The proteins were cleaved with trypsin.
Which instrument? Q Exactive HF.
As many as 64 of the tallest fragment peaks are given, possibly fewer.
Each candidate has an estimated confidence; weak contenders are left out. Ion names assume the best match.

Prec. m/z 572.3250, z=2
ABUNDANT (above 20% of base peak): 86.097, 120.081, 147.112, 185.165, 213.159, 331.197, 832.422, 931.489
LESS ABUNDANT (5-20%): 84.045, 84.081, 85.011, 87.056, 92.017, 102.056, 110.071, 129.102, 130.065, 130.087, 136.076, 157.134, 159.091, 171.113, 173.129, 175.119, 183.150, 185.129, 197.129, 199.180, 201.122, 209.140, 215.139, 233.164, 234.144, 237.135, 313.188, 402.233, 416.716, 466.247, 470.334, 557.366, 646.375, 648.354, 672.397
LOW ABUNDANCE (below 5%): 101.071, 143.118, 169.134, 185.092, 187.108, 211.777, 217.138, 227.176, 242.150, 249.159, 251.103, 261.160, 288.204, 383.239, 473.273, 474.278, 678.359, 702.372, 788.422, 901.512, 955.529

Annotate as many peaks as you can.
147.112 = y1 +K, 470.334 = y4 +PLL, 557.366 = y5 +S, 672.397 = y6 +D, 832.422 = y7 +C[Carbamidomethyl], 416.716 = y7^2+, 931.489 = y8 +V, 466.247 = y8^2+, 213.159 = b2 +VL, 129.102 = y1-H2O, 130.087 = y1-NH3, 185.165 = a2, 84.081 = K-NH3 immonium, 86.097 = L/I immonium

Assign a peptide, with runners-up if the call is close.
VLVC[Carbamidomethyl]DSPLLK
Match confidence: very strong

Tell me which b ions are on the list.
b2.

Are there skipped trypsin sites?
No site was missed.

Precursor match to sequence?
The calculated m/z equals 572.3257; accordingly, the error equals -1.3 ppm.